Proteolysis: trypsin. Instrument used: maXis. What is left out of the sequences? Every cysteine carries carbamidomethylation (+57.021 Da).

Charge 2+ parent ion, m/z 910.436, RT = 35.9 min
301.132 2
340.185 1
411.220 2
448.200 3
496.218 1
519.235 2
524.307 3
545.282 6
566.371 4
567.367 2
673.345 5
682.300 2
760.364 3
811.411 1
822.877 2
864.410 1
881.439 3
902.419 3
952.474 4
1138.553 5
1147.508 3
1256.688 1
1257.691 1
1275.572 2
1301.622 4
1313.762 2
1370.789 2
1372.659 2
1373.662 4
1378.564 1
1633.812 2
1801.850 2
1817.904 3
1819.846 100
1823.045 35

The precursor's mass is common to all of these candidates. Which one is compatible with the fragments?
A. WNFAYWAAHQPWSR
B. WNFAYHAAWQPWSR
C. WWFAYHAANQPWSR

Pick A, WNFAYWAAHQPWSR. Counting the matched b and y ions gives 14 for A, 12 for B and 4 for C.

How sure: 90%
What each peak is: y4 (545.282) | y5 (673.345) | y7 (881.439) | y8 (952.474) | y9 (1138.553) | y10 (1301.622) | y11 (1372.659) | y12++ (760.364) | b2 (301.132) | b3 (448.200) | b4 (519.235) | b5 (682.300) | b9 (1147.508) | b10 (1275.572) | y7-NH3 (864.410) | precursor (1819.846) | int. NFAY (496.218)